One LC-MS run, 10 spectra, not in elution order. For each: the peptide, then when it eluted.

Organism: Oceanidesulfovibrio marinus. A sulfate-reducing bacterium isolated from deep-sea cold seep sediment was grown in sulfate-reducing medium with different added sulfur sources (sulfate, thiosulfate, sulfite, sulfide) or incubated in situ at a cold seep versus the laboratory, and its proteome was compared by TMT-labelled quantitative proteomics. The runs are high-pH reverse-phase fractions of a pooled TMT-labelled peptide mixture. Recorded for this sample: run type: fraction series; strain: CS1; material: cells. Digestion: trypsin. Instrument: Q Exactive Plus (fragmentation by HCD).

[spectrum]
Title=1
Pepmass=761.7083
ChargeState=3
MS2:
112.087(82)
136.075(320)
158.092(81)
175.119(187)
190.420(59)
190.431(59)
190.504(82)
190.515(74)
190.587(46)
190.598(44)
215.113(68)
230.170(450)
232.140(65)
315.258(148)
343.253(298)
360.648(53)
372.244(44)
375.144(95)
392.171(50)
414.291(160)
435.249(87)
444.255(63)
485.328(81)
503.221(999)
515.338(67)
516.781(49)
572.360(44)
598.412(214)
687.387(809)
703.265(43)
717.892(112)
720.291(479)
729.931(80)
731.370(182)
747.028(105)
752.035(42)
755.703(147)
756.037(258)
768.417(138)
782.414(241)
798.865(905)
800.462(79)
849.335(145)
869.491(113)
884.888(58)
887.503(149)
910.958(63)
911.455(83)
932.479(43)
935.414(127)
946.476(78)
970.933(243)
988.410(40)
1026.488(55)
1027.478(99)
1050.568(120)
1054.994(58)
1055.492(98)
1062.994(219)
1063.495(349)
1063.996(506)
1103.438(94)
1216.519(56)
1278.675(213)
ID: (tmt)-LATGDLSYIDREPC(cam)AC(cam)GR
Certainty: 99%
Alternatives: none in contention
Assigned peaks: 175.119 y1, 232.140 y2, 392.171 y3, 720.291 y6, 360.648 y6++, 849.335 y7, 503.221 y8++, 798.865 y13++, 884.888 y15++, 935.414 y16++, 970.933 y17++, 343.253 b1, 414.291 b2, 515.338 b3, 572.360 b4, 687.387 b5, 887.503 b7, 1050.568 b8, 1278.675 b10, 717.892 b11++, 782.414 b12++, 910.958 b14++, 946.476 b15++, 1026.488 b16++, 1054.994 b17++, 158.092 y1-NH3, 215.113 y2-NH3, 375.144 y3-NH3, 703.265 y6-NH3, 988.410 y8-NH3, 1103.438 y9-NH3, 1216.519 y10-NH3, 869.491 b7-H2O, 315.258 a1, 755.703 precursor-H2O+++, 756.037 precursor-NH3+++, 112.087 immonium R-NH3, 136.075 immonium Y, 230.170 cleaved tag, 911.455 b14++ 13C, 1055.492 b17++ 13C
Retention time: 33.3 min

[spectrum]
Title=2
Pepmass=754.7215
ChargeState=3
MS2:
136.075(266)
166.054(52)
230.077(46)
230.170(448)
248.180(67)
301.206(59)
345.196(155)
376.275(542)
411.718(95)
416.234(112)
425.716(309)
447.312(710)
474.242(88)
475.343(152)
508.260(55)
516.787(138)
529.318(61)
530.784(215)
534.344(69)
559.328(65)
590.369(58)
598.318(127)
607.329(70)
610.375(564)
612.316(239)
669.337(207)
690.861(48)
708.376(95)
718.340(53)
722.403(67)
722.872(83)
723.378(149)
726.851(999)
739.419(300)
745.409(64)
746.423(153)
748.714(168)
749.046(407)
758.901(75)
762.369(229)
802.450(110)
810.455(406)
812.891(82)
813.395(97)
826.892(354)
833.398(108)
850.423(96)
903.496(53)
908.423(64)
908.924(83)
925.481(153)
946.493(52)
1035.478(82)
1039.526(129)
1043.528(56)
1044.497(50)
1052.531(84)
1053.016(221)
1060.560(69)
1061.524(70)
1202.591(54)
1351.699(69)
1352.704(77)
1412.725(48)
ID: (tmt)-DRYGEPLYNDAEYAK(tmt)
Certainty: 99%
Alternatives: none in contention
Assigned peaks: 376.275 y1, 447.312 y2, 610.375 y3, 739.419 y4, 810.455 y5, 925.481 y6, 1039.526 y7, 1202.591 y8, 1412.725 y10, 345.196 b1, 850.423 b5, 425.716 b5++, 474.242 b6++, 1060.560 b7, 530.784 b7++, 612.316 b8++, 669.337 b9++, 726.851 b10++, 762.369 b11++, 826.892 b12++, 908.423 b13++, 833.398 b5-NH3, 1043.528 b7-NH3, 718.340 b10-NH3++, 748.714 precursor-H2O+++, 749.046 precursor-NH3+++, 230.077 internal ND, 136.075 immonium Y, 230.170 cleaved tag, 908.924 b13++ 13C
Likely co-fragmented peptide: (tmt)-DYVTPDDVK(tmt), charge 2, m/z 755.41; its peaks: 475.343 y2, 508.260 b2, 590.369 y3, 607.329 b3, 708.376 b4, 802.450 y5, 903.496 y6, 1035.478 b7
Retention time: 28.0 min

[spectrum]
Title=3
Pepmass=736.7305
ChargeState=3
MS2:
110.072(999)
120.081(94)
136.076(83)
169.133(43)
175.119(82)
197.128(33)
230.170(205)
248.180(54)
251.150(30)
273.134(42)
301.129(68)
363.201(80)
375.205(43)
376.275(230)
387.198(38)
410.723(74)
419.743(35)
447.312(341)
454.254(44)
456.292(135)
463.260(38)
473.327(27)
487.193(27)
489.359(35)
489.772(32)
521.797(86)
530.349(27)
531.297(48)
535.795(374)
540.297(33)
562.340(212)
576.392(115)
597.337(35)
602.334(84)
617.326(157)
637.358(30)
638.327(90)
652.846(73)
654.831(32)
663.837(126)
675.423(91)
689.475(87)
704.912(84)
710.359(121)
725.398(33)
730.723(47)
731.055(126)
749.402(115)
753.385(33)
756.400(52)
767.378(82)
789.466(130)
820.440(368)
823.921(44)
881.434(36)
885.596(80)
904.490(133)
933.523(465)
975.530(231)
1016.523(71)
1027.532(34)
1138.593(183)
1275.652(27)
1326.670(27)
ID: (tmt)-TAEAFALHYADNLDAK(tmt)
Certainty: 99%
Alternatives: none in contention
Assigned peaks: 376.275 y1, 447.312 y2, 562.340 y3, 675.423 y4, 789.466 y5, 904.490 y6, 975.530 y7, 1138.593 y8, 1275.652 y9, 638.327 y9++, 531.297 b3, 602.334 b4, 749.402 b5, 820.440 b6, 933.523 b7, 535.795 b8++, 617.326 b9++, 652.846 b10++, 710.359 b11++, 767.378 b12++, 823.921 b13++, 881.434 b14++, 730.723 precursor-H2O+++, 731.055 precursor-NH3+++, 251.150 internal LH, 273.134 internal HY-CO, 301.129 internal HY, 487.193 internal HYAD, 110.072 immonium H, 120.081 immonium F, 136.076 immonium Y, 230.170 cleaved tag
Retention time: 40.5 min

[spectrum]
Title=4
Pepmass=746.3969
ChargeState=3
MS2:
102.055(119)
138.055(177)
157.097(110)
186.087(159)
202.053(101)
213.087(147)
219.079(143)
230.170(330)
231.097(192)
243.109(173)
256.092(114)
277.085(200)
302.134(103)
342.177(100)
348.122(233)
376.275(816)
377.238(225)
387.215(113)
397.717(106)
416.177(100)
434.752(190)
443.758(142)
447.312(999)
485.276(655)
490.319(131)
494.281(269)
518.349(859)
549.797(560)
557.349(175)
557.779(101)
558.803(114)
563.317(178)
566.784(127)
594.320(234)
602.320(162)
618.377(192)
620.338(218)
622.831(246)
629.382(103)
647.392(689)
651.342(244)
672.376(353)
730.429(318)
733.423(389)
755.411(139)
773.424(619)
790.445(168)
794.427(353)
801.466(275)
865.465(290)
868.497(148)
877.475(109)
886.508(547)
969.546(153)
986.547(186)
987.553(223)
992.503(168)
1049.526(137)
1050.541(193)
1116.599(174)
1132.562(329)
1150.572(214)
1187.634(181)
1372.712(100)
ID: (tmt)-DIVDTITEAGGAAM(ox)EAAK(tmt)
Certainty: 99%
Alternatives: none in contention
Assigned peaks: 376.275 y1, 447.312 y2, 518.349 y3, 647.392 y4, 794.427 y5, 397.717 y5++, 865.465 y6, 1050.541 y9, 557.349 b3, 672.376 b4, 773.424 b5, 886.508 b6, 987.553 b7, 1116.599 b8, 1187.634 b9, 1372.712 b12, 629.382 y4-H2O, 730.429 y5-CH4SO, 801.466 y6-CH4SO, 986.547 y9-CH4SO, 755.411 b5-H2O, 868.497 b6-H2O, 969.546 b7-H2O, 186.087 internal AGG, 213.087 internal TE-H2O, 219.079 internal AM(ox), 231.097 internal TE, 277.085 internal M(ox)E, 302.134 internal TEA, 348.122 internal AM(ox)E, 102.055 immonium E, 230.170 cleaved tag
Retention time: 44.8 min

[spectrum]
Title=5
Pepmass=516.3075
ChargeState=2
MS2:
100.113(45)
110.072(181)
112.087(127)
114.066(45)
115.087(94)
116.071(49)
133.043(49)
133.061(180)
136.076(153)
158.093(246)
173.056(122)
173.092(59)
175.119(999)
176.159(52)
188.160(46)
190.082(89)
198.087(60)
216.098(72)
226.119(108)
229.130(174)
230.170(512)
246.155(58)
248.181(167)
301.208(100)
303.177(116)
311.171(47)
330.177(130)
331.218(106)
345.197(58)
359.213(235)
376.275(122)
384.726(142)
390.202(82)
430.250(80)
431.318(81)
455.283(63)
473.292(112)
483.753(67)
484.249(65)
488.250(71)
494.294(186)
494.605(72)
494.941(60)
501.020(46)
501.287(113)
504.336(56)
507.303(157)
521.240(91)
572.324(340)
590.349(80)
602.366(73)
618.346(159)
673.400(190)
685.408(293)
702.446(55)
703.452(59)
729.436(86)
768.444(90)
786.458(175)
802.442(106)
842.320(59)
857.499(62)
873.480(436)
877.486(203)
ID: (tmt)-EAAALTAR
Certainty: 99%
Alternatives: none in contention
Assigned peaks: 175.119 y1, 246.155 y2, 602.366 y6, 673.400 y7, 359.213 b1, 430.250 b2, 501.287 b3, 572.324 b4, 685.408 b5, 786.458 b6, 857.499 b7, 158.093 y1-NH3, 229.130 y2-NH3, 330.177 y3-NH3, 768.444 b6-H2O, 331.218 a1, 473.292 a3, 507.303 precursor-H2O++, 173.092 internal TA, 112.087 immonium R-NH3, 230.170 cleaved tag
Retention time: 15.8 min

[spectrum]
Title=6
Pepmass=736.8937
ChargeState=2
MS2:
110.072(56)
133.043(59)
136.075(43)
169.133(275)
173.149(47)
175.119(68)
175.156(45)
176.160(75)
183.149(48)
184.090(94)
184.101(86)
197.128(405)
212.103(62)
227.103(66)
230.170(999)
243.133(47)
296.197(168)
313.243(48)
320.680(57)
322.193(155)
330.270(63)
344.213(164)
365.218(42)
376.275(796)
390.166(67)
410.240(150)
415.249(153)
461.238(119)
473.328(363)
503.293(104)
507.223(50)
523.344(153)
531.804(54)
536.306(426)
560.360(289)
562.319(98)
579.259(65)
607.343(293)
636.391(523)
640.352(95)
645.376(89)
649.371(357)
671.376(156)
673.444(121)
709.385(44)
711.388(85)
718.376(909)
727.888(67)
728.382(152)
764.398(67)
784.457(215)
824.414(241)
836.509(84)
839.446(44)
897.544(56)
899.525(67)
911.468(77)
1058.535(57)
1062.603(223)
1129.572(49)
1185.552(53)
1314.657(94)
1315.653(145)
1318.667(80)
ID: (tmt)-NAFFDGSEK(tmt)
Certainty: 99%
Alternatives: none in contention
Assigned peaks: 376.275 y1, 649.371 y4, 764.398 y5, 911.468 y6, 1058.535 y7, 1129.572 y8, 344.213 b1, 415.249 b2, 562.319 b3, 709.385 b4, 824.414 b5, 727.888 precursor-H2O++, 728.382 precursor-NH3++, 230.170 cleaved tag
Retention time: 32.1 min

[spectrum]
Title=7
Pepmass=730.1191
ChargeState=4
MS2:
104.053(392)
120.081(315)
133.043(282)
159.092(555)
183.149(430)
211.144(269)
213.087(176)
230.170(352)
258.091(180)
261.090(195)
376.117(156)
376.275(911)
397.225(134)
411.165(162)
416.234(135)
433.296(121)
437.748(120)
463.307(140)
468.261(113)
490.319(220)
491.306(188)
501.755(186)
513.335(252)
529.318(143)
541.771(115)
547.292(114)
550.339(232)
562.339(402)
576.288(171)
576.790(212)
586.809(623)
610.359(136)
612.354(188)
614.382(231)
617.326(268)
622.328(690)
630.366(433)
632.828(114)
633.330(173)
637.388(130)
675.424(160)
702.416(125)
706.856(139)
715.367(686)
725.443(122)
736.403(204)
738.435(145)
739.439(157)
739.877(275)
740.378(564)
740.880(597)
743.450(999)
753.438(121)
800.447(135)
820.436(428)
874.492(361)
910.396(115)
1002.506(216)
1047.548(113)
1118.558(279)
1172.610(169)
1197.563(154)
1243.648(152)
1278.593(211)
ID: (tmt)-ADLTLMEDC(cam)PLWAGLSDADTHK(tmt)
Certainty: 99%
Alternatives: none in contention
Assigned peaks: 376.275 y1, 513.335 y2, 614.382 y3, 800.447 y5, 1002.506 y7, 501.755 y7++, 1172.610 y9, 586.809 y9++, 1243.648 y10, 622.328 y10++, 715.367 y11++, 820.436 y13++, 547.292 y13+++, 416.234 b2, 529.318 b3, 630.366 b4, 743.450 b5, 874.492 b6, 1118.558 b8, 1278.593 b9, 706.856 y11-NH3++, 612.354 b4-H2O, 725.443 b5-H2O, 183.149 internal PL-CO, 211.144 internal PL, 258.091 internal C(cam)P, 261.090 internal ME, 376.117 internal MED, 397.225 internal PLW, 468.261 internal PLWA, 104.053 immonium M, 133.043 immonium C(cam), 159.092 immonium W, 230.170 cleaved tag
Retention time: 54.3 min

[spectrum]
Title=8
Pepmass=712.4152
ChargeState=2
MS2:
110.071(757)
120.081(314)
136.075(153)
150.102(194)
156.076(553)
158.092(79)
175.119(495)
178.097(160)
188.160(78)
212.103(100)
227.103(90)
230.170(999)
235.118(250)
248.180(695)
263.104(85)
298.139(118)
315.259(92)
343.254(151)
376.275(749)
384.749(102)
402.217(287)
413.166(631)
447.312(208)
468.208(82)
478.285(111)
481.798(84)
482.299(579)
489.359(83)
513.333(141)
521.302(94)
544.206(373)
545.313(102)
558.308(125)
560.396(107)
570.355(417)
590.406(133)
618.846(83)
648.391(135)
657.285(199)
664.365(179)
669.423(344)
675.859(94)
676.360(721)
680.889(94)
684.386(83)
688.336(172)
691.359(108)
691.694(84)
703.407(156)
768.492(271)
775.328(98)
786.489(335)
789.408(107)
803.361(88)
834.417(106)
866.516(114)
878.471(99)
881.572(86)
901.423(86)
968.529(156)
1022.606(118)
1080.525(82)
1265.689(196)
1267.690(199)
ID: (tmt)-GDGVFETLK(tmt)
Certainty: 99%
Alternatives: none in contention
Assigned peaks: 376.275 y1, 489.359 y2, 590.406 y3, 866.516 y5, 1022.606 y7, 402.217 b2, 558.308 b4, 834.417 b6, 703.407 precursor-H2O++, 120.081 immonium F, 230.170 cleaved tag
Retention time: 38.1 min

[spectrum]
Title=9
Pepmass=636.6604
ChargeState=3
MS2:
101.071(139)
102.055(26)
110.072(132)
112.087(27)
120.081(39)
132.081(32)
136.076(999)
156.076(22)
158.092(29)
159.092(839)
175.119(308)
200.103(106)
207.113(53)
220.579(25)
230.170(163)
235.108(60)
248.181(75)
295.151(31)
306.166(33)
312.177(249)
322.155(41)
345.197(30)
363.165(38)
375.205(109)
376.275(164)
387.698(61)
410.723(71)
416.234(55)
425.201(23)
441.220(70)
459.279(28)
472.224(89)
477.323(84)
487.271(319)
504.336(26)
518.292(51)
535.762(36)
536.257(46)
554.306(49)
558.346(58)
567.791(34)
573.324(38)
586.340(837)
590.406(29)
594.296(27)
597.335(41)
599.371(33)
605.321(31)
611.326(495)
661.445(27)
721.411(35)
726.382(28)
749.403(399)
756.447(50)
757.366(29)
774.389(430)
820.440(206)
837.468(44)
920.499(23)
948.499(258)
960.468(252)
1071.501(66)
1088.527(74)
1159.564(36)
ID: (tmt)-DAAVYAQWYGLEHR
Certainty: 99%
Alternatives: none in contention
Assigned peaks: 175.119 y1, 312.177 y2, 441.220 y3, 554.306 y4, 611.326 y5, 306.166 y5++, 774.389 y6, 387.698 y6++, 960.468 y7, 1088.527 y8, 1159.564 y9, 345.197 b1, 416.234 b2, 487.271 b3, 586.340 b4, 749.403 b5, 820.440 b6, 948.499 b7, 158.092 y1-NH3, 295.151 y2-NH3, 594.296 y5-NH3, 757.366 y6-NH3, 472.224 y7-NH3++, 1071.501 y8-NH3, 535.762 y8-H2O++, 536.257 y8-NH3++, 459.279 a3, 558.346 a4, 721.411 a5, 920.499 a7, 200.103 internal AQ, 207.113 internal YA-CO, 235.108 internal YA, 363.165 internal YAQ, 101.071 immonium Q, 102.055 immonium E, 110.072 immonium H, 112.087 immonium R-NH3, 136.076 immonium Y, 159.092 immonium W, 230.170 cleaved tag
Retention time: 37.5 min

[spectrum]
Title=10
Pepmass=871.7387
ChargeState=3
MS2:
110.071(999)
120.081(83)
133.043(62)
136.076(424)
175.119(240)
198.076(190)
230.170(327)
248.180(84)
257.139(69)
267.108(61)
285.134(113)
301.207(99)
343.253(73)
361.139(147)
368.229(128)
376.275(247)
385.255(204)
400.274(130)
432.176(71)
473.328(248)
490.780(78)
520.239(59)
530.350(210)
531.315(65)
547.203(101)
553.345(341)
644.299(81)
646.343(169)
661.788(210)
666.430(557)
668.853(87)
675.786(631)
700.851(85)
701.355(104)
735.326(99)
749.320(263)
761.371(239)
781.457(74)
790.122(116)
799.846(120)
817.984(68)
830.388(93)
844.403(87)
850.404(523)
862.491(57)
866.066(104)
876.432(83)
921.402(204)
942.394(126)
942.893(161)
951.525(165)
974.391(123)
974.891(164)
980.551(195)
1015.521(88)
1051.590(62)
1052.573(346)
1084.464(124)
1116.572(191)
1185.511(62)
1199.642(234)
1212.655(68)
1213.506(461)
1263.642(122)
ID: (tmt)-AVMDDC(cam)YEHFTSM(ox)DLPAPLR
Certainty: 99%
Alternatives: none in contention
Assigned peaks: 175.119 y1, 385.255 y3, 553.345 y5, 666.430 y6, 781.457 y7, 1015.521 y9, 1116.572 y10, 1263.642 y11, 700.851 y12++, 301.207 b1, 400.274 b2, 531.315 b3, 646.343 b4, 761.371 b5, 921.402 b6, 1084.464 b7, 1213.506 b8, 675.786 b9++, 749.320 b10++, 799.846 b11++, 974.391 b14++, 368.229 y3-NH3, 951.525 y9-CH4SO, 1052.573 y10-CH4SO, 1199.642 y11-CH4SO, 668.853 y12-CH4SO++, 1185.511 a8, 850.404 precursor-CH4SO+++, 866.066 precursor-NH3+++, 257.139 internal HF-CO, 267.108 internal EH, 285.134 internal HF, 110.071 immonium H, 120.081 immonium F, 133.043 immonium C(cam), 136.076 immonium Y, 230.170 cleaved tag, 701.355 y12++ 13C, 974.891 b14++ 13C
Retention time: 42.4 min